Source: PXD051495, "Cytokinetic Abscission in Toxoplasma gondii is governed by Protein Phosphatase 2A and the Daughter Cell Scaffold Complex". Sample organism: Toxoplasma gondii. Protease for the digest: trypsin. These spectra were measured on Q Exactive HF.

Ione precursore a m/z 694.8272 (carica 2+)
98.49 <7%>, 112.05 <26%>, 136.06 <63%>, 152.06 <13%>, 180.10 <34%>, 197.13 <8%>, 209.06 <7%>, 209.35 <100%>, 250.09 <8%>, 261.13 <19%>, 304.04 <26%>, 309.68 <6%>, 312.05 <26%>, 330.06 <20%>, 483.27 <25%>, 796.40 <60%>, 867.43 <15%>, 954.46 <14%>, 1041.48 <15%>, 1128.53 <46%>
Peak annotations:
483.27: y4
796.40: y7
867.43: y8
954.46: y9
1041.48: y10
1128.53: y11
261.13: b2
197.13: b2-CH4SO
Candidate sequences:
- IM[+15.9949]SSSAPSEPNPR: confident
Formula: C56H93N17O22S
Calculated mass: 1387.6402 Da
Share of listed intensity explained: 37%
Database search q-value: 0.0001
Protein's organism: Toxoplasma gondii
Measured neutral mass: 1387.640 Da